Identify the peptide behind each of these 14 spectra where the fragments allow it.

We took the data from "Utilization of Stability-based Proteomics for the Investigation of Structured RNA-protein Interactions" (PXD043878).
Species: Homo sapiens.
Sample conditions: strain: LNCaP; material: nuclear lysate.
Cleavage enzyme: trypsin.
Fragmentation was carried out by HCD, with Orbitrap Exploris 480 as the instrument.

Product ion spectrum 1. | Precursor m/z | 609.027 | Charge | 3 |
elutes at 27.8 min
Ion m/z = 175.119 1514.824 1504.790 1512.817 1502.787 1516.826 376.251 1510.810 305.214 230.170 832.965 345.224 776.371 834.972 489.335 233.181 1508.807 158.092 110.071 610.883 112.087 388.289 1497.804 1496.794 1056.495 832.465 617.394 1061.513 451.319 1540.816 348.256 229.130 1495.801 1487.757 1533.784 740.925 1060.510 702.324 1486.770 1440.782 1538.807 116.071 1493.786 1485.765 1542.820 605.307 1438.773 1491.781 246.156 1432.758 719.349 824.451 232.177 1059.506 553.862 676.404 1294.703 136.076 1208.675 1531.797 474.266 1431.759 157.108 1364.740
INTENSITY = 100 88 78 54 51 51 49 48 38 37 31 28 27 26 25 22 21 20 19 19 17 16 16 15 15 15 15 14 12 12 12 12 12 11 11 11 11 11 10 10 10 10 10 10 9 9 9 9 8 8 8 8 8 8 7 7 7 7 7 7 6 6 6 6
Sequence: (tmtpro)-AIQK(tmtpro)GNMEVAR
Est. probability: 99%
Theoretical neutral mass: 1824.0537 Da; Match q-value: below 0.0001; Measured neutral mass: 1824.059 Da
Fragment matches: 112.087 -> Imm-R-NH3; 157.108 -> y1-H2O; 158.092 -> y1-NH3; 175.119 -> y1; 229.130 -> y2-NH3; 246.156 -> y2; 305.214 -> cleaved tag; 345.224 -> y3; 348.256 -> a1; 376.251 -> b1; 474.266 -> y4; 489.335 -> b2; 553.862 -> b5^2; 605.307 -> y5; 610.883 -> b6^2; 617.394 -> b3; 676.404 -> b7^2; 702.324 -> y6-NH3; 719.349 -> y6; 740.925 -> b8^2; 776.371 -> y7; 1208.675 -> y8

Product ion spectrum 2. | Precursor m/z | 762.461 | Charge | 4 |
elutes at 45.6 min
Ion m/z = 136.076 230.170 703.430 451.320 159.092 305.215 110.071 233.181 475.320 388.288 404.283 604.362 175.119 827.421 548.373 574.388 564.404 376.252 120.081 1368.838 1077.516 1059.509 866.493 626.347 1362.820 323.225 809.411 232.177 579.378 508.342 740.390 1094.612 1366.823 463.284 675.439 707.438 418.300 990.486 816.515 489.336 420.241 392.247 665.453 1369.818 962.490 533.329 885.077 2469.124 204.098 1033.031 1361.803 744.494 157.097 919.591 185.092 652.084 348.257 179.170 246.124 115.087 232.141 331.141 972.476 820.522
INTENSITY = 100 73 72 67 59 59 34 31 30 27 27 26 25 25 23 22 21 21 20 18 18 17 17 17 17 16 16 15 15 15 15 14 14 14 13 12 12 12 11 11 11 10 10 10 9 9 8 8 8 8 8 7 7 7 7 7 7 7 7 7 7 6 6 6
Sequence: (tmtpro)-VAVEYLDPSPEVQK(tmtpro)K(tmtpro)K(tmtpro)
Est. probability: 99%
Theoretical neutral mass: 3045.8220 Da; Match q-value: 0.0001; Measured neutral mass: 3045.815 Da
Fragment matches: 136.076 -> Imm-Y; 305.215 -> cleaved tag; 404.283 -> b1; 451.320 -> y1; 475.320 -> b2; 574.388 -> b3; 675.439 -> a4; 703.430 -> b4; 866.493 -> b5; 885.077 -> y7^2; 919.591 -> y8-H2O^2; 1094.612 -> b7

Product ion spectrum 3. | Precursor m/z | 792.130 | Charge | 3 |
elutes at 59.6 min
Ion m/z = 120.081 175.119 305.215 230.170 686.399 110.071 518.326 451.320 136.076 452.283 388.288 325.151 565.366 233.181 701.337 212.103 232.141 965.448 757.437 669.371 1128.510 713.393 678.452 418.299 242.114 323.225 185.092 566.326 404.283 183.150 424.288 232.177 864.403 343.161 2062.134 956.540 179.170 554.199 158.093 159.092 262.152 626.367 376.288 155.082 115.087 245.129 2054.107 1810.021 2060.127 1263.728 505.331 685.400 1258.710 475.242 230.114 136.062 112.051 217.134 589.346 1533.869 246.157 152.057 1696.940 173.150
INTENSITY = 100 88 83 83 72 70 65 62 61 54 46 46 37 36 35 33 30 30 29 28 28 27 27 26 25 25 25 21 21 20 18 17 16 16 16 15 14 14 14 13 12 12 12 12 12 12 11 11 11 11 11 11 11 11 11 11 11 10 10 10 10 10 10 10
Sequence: (tmtpro)-FLLYDQTK(tmtpro)APPFVAR
Est. probability: 99%
Theoretical neutral mass: 2373.3706 Da; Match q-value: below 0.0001; Measured neutral mass: 2373.368 Da
Fragment matches: 120.081 -> Imm-F; 136.076 -> Imm-Y; 158.093 -> y1-NH3; 175.119 -> y1; 246.157 -> y2; 305.215 -> cleaved tag; 424.288 -> a1; 452.283 -> b1; 565.366 -> b2; 589.346 -> y5; 669.371 -> y6-NH3; 678.452 -> b3; 686.399 -> y6; 757.437 -> y7; 956.540 -> b5; 1533.869 -> y11; 1696.940 -> y12; 1810.021 -> y13

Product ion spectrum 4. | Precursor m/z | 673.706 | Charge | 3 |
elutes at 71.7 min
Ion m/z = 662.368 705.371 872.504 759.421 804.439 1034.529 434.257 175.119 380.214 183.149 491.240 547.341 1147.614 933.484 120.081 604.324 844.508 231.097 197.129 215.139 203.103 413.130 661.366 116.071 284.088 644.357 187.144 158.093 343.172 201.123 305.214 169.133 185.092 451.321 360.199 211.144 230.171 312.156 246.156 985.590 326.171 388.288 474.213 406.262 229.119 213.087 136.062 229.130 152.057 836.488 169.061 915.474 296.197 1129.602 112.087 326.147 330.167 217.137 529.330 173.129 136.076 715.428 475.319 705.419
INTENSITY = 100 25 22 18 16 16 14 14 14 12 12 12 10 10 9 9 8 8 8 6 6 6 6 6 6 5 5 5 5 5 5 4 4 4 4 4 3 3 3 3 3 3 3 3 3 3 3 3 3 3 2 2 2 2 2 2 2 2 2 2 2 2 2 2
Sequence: (tmtpro)-ELDPILTEVTLMNAR
Est. probability: 99%
Theoretical neutral mass: 2018.1043 Da; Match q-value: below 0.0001; Measured neutral mass: 2018.096 Da
Fragment matches: 112.087 -> Imm-R-NH3; 158.093 -> y1-NH3; 173.129 -> VT-CO internal; 175.119 -> y1; 183.149 -> PI-CO internal; 185.092 -> DP-CO internal; 187.144 -> LT-CO internal; 197.129 -> LT-H2O internal; 201.123 -> VT internal; 203.103 -> TE-CO internal; 211.144 -> PI internal; 213.087 -> DP internal; 215.139 -> LT internal; 229.119 -> LD internal; 229.130 -> y2-NH3; 231.097 -> TE internal; 246.156 -> y2; 305.214 -> cleaved tag; 312.156 -> TEV-H2O internal; 326.171 -> LDP internal; 330.167 -> TEV internal; 343.172 -> y3-NH3; 360.199 -> y3; 406.262 -> a1; 434.257 -> b1; 474.213 -> y4-NH3; 491.240 -> y4; 529.330 -> b2-H2O; 547.341 -> b2; 604.324 -> y5; 644.357 -> b3-H2O; 662.368 -> b3; 705.371 -> y6; 759.421 -> b4; 804.439 -> y7; 844.508 -> a5; 872.504 -> b5; 915.474 -> y8-H2O; 933.484 -> y8; 985.590 -> b6; 1034.529 -> y9; 1129.602 -> y10-H2O; 1147.614 -> y10

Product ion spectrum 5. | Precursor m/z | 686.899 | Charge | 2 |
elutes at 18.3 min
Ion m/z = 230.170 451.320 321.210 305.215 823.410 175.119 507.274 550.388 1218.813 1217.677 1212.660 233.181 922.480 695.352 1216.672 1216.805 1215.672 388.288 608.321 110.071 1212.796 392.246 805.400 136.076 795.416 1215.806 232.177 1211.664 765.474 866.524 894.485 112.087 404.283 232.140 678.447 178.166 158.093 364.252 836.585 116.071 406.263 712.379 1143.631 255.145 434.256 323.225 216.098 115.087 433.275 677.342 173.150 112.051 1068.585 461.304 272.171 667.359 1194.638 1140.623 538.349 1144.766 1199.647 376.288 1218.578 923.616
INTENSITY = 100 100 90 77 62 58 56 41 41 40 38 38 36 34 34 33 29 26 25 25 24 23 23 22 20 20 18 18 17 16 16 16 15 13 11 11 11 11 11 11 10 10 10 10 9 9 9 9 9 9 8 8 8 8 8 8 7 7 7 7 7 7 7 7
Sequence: (tmtpro)-SDTSQVK(tmtpro)
Est. probability: 99%
Theoretical neutral mass: 1371.7855 Da; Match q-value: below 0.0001; Measured neutral mass: 1371.783 Da
Fragment matches: 305.215 -> cleaved tag; 364.252 -> a1; 392.246 -> b1; 451.320 -> y1; 507.274 -> b2; 550.388 -> y2; 608.321 -> b3; 667.359 -> a4; 677.342 -> b4-H2O; 678.447 -> y3; 695.352 -> b4; 765.474 -> y4; 795.416 -> a5; 805.400 -> b5-H2O; 823.410 -> b5; 866.524 -> y5; 894.485 -> a6; 922.480 -> b6

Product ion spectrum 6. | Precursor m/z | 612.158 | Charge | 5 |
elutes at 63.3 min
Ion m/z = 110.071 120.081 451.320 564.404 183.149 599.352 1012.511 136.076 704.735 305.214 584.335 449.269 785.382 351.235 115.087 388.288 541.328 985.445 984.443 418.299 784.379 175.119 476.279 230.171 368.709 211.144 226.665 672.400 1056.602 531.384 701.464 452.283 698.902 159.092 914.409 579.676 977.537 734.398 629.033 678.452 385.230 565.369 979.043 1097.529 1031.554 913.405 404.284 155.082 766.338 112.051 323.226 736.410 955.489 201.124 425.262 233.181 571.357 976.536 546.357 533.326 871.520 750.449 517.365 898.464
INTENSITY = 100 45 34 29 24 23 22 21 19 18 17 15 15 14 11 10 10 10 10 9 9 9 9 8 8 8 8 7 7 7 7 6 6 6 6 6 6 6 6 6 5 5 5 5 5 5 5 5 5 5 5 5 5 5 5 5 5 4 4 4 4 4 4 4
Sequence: (tmtpro)-TK(tmtpro)AGDLRDTGIFLDLMHLK(tmtpro)
Est. probability: 90%
Theoretical neutral mass: 3055.7674 Da; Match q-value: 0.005; Measured neutral mass: 3055.754 Da
Fragment matches: 110.071 -> Imm-H; 120.081 -> Imm-F; 305.214 -> cleaved tag; 351.235 -> y3^2; 451.320 -> y1; 541.328 -> b5^2; 564.404 -> y2; 579.676 -> b11^3; 701.464 -> y3; 704.735 -> b14^3; 1056.602 -> b14^2

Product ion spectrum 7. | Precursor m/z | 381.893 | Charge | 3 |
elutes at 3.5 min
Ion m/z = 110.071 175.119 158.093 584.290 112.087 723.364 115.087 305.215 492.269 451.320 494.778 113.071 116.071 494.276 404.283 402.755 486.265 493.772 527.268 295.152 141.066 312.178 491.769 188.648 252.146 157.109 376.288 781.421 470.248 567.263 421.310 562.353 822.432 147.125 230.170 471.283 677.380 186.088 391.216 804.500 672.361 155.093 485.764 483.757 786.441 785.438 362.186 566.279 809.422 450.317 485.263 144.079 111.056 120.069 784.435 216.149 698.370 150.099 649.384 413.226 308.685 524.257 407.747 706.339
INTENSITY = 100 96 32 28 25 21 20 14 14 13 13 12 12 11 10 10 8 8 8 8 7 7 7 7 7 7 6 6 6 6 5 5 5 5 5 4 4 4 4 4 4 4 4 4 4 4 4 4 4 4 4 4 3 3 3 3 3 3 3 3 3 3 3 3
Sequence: (tmtpro)-VRGGGTHR
Est. probability: 99%
Theoretical neutral mass: 1142.6593 Da; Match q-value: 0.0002; Measured neutral mass: 1142.657 Da
Fragment matches: 110.071 -> Imm-H; 112.087 -> Imm-R-NH3; 157.109 -> y1-H2O; 158.093 -> y1-NH3; 175.119 -> y1; 295.152 -> y2-NH3; 305.215 -> cleaved tag; 312.178 -> y2; 362.186 -> y7-NH3^2; 376.288 -> a1; 404.283 -> b1; 407.747 -> b6-H2O^2; 413.226 -> y3; 470.248 -> y4; 527.268 -> y5; 566.279 -> y6-H2O; 567.263 -> y6-NH3; 584.290 -> y6; 723.364 -> y7-NH3

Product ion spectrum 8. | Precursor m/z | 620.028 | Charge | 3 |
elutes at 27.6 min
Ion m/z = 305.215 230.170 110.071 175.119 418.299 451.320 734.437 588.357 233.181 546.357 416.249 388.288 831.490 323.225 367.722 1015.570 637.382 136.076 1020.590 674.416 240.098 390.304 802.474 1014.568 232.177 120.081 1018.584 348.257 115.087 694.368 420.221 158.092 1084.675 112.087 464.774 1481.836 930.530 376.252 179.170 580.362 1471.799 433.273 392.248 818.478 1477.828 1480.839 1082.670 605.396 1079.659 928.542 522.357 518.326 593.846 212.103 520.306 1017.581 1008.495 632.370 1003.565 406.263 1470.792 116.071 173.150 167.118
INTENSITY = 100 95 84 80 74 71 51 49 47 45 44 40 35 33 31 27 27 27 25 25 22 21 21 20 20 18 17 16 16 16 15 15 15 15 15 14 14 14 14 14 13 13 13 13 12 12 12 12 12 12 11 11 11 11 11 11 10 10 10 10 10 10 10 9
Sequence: (tmtpro)-IQQQQPPPGEK(tmtpro)
Est. probability: 99%
Theoretical neutral mass: 1857.0605 Da; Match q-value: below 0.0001; Measured neutral mass: 1857.062 Da
Fragment matches: 305.215 -> cleaved tag; 367.722 -> y4^2; 390.304 -> a1; 416.249 -> y5^2; 418.299 -> b1; 420.221 -> QPPP internal; 451.320 -> y1; 464.774 -> y6^2; 546.357 -> b2; 580.362 -> y2; 637.382 -> y3; 674.416 -> b3; 734.437 -> y4; 802.474 -> b4; 831.490 -> y5; 928.542 -> y6; 930.530 -> b5

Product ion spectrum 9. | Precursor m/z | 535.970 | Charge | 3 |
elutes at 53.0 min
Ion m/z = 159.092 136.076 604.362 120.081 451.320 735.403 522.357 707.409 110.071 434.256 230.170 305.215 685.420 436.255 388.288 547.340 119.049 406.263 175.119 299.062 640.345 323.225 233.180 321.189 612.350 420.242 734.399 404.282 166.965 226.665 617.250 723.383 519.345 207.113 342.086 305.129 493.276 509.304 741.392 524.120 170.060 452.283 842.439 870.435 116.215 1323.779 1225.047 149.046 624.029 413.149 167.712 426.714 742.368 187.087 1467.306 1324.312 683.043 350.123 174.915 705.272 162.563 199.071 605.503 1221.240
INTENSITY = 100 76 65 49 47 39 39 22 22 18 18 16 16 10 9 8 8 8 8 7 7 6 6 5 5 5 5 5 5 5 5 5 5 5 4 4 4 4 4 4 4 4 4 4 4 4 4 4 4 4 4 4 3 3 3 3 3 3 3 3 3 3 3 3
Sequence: (tmtpro)-EIGMWYAK(tmtpro)
Est. probability: 99%
Theoretical neutral mass: 1604.8882 Da; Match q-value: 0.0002; Measured neutral mass: 1604.888 Da
Fragment matches: 136.076 -> Imm-Y; 159.092 -> Imm-W; 305.215 -> cleaved tag; 406.263 -> a1; 434.256 -> b1; 436.255 -> y4^2; 451.320 -> y1; 519.345 -> a2; 522.357 -> y2; 547.340 -> b2; 604.362 -> b3; 685.420 -> y3; 707.409 -> a4; 735.403 -> b4

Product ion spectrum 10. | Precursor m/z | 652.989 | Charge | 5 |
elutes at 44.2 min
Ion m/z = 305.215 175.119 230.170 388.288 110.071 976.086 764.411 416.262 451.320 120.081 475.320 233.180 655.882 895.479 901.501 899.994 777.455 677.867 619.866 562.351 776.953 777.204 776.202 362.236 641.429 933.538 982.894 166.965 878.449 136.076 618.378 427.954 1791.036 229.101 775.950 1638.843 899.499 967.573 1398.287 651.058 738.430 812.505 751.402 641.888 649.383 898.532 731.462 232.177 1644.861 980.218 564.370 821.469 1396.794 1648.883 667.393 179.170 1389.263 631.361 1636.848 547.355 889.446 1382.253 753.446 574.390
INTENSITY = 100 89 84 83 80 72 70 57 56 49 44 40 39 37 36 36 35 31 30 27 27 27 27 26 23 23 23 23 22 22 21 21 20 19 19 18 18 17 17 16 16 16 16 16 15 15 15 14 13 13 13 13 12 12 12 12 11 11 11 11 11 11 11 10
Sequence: (tmtpro)-GLSSDNK(tmtpro)PMVNLDK(tmtpro)LK(tmtpro)ER
Est. probability: 99%
Theoretical neutral mass: 3259.9069 Da; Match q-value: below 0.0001; Measured neutral mass: 3259.909 Da
Fragment matches: 175.119 -> y1; 305.215 -> cleaved tag; 362.236 -> b1; 427.954 -> y5^3; 475.320 -> b2; 562.351 -> b3; 641.429 -> y5^2; 649.383 -> b4; 651.058 -> y11^3; 655.882 -> b7^2; 764.411 -> b5; 812.505 -> y8^2; 878.449 -> b6; 967.573 -> y11-NH3^2; 976.086 -> y11^2

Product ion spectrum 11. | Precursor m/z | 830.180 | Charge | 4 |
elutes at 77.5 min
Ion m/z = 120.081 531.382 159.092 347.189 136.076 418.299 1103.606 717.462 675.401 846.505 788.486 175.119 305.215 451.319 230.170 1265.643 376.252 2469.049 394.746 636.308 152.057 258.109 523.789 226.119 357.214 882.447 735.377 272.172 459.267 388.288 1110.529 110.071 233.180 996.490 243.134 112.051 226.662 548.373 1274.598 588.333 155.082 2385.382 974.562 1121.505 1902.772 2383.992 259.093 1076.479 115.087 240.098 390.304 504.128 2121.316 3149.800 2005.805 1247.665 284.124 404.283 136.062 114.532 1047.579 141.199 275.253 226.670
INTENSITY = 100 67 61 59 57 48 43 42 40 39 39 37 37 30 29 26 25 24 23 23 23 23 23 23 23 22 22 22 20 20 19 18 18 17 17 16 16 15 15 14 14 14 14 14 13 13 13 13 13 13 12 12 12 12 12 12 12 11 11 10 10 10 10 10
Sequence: (tmtpro)-EAGLLEEAVAGSGAPGEVDSAGAEVTSALLSR
Est. probability: 60%
Measured neutral mass: 3316.691 Da
Fragment matches: 175.119 -> y1; 305.215 -> cleaved tag; 675.401 -> b4; 788.486 -> b5; 846.505 -> y8; 1103.606 -> y11

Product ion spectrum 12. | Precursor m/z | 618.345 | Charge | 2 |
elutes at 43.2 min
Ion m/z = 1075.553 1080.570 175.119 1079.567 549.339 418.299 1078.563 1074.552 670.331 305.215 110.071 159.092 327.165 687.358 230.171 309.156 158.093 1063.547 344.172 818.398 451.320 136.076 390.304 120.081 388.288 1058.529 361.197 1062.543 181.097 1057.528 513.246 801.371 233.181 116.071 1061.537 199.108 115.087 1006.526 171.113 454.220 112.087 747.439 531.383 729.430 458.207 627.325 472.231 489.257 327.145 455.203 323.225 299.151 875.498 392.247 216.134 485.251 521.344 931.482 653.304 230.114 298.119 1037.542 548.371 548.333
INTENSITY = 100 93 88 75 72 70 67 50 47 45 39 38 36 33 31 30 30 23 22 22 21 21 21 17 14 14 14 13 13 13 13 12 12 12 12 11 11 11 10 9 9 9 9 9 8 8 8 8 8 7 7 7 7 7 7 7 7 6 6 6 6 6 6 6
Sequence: (tmtpro)-LMPTQWR
Est. probability: 99%
Theoretical neutral mass: 1234.6817 Da; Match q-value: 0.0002; Measured neutral mass: 1234.675 Da
Fragment matches: 112.087 -> Imm-R-NH3; 158.093 -> y1-NH3; 159.092 -> Imm-W; 175.119 -> y1; 305.215 -> cleaved tag; 309.156 -> PTQ-H2O internal; 327.165 -> PTQ internal; 344.172 -> y2-NH3; 361.197 -> y2; 390.304 -> a1; 418.299 -> b1; 458.207 -> MPTQ internal; 472.231 -> y3-NH3; 489.257 -> y3; 513.246 -> PTQW internal; 521.344 -> a2; 549.339 -> b2; 670.331 -> y5-NH3; 687.358 -> y5; 729.430 -> b4-H2O; 747.439 -> b4; 801.371 -> y6-NH3; 818.398 -> y6; 875.498 -> b5

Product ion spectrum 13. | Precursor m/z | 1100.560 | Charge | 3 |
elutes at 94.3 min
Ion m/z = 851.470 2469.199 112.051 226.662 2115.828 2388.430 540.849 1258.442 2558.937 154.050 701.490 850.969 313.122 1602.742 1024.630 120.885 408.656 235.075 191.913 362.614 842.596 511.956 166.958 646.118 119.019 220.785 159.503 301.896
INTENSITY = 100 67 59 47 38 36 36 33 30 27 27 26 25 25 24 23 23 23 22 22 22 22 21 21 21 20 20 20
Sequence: (tmtpro)-TELK(tmtpro)PDFFDPASIMDESVLGVSM(ox)F
Est. probability: 55%
Measured neutral mass: 3298.658 Da
Fragment matches: 313.122 -> y2; 540.849 -> b4^2; 851.470 -> b9^2

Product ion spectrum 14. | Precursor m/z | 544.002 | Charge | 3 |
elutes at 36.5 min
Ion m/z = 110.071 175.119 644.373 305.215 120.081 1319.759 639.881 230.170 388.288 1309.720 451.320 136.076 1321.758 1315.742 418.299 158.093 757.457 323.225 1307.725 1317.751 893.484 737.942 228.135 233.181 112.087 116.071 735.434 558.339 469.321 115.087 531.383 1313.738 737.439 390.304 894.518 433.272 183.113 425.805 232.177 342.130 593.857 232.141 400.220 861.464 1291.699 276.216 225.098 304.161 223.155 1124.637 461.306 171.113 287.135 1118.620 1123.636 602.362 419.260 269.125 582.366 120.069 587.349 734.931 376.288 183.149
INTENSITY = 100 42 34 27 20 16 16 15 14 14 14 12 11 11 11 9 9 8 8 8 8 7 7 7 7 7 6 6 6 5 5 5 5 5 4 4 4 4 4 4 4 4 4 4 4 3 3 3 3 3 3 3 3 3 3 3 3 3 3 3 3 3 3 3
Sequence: (tmtpro)-K(tmtpro)GSFSALVGR
Est. probability: 99%
Theoretical neutral mass: 1628.9859 Da; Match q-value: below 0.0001; Measured neutral mass: 1628.984 Da
Fragment matches: 112.087 -> Imm-R-NH3; 120.081 -> Imm-F; 158.093 -> y1-NH3; 175.119 -> y1; 232.141 -> y2; 305.215 -> cleaved tag; 558.339 -> b5^2; 593.857 -> b6^2; 602.362 -> y6; 893.484 -> y9